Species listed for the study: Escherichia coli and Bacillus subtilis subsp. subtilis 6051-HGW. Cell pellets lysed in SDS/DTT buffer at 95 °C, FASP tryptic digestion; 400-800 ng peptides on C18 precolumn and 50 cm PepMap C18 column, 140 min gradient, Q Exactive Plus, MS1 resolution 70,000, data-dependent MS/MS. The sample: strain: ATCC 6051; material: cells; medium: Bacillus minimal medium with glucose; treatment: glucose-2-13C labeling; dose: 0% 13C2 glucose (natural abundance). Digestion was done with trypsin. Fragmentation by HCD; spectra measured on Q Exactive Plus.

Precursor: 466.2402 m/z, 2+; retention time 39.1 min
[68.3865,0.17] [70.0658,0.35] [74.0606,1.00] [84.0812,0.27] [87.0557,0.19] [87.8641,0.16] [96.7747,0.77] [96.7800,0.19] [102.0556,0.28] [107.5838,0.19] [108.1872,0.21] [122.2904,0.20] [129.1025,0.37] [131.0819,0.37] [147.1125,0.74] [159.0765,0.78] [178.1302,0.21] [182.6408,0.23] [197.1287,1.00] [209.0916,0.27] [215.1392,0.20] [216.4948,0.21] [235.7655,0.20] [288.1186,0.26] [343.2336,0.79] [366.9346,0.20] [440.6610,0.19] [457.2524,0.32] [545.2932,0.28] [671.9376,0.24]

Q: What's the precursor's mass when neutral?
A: Result 930.466 Da; calc: (m/z − 1.00728) × 2.

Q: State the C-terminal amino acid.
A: It is lysine (K).

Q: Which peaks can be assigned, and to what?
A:
mz,ion
70.0658,imm P
74.0606,a1
84.0812,imm K-NH3
102.0556,imm E
129.1025,y1-H2O
131.0819,a2
147.1125,y1
159.0765,b2
197.1287,internal PV
288.1186,b3
343.2336,y3
545.2932,y5

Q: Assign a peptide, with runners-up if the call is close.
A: TGEVSDPVK - 99%

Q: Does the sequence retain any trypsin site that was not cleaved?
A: None.

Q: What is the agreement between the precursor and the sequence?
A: Error 0.0 ppm vs. calculated m/z 466.2402.